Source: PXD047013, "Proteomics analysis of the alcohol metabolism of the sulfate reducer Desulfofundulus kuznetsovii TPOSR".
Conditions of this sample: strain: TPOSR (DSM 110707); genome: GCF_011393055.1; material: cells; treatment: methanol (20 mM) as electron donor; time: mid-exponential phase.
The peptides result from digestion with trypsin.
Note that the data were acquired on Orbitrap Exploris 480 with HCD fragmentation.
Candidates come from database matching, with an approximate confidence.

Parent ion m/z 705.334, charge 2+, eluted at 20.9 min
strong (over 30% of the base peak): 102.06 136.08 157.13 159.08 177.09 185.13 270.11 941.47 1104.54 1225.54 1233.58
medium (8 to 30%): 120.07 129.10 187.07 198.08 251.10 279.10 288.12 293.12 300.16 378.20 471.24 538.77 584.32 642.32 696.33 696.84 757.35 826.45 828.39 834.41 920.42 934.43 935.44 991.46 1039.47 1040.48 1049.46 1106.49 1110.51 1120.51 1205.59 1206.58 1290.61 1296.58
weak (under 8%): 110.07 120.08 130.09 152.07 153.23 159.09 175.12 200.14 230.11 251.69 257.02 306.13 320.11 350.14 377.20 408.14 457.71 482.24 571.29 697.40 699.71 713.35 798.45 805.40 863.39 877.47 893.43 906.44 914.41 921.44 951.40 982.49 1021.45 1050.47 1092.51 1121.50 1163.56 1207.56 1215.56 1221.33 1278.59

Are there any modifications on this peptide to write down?
None.

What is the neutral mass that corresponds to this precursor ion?
1408.653 Da [(m/z − 1.00728) × 2].

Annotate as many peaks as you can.
* 120.07 = y1 +T
* 177.09 = y2 +G
* 306.13 = y3 +E
* 1039.47 = y9
* 1110.51 = y10 +A
* 1225.54 = y11 +D
* 1296.58 = y12 +A
* 185.13 = b2 +LA
* 300.16 = b3 +D
* 584.32 = b6 +AGR
* 697.40 = b7 +I
* 826.45 = b8 +E
* 941.47 = b9 +D
* 471.24 = b9^2
* 1104.54 = b10 +Y
* 1233.58 = b11 +E
* 1290.61 = b12 +G
* 102.06 = y1-H2O
* 159.08 = y2-H2O
* 288.12 = y3-H2O
* 1021.45 = y9-H2O
* 1092.51 = y10-H2O
* 1215.56 = b11-H2O
* 157.13 = a2
* 798.45 = a8
* 1205.59 = a11
* 696.33 = prec-H2O^2
* 187.07 = internal AD
* 251.10 = internal DY-CO
* 279.10 = internal DY
* 293.12 = internal YE
* 350.14 = internal YEG
* 408.14 = internal EDY
* 136.08 = immonium Y
* 1040.48 = y9 isotope

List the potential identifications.
LADAGRIEDYEGT (99%)

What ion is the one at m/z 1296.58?
m/z 1296.58 is assigned as y12, that is, the last 12 residues (ADAGRIEDYEGT), charge 1+.

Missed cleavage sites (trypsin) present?
Uncut after R6; total 1.

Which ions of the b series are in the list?
b2, b3, b6, b7, b8, b9, b10, b11 and b12.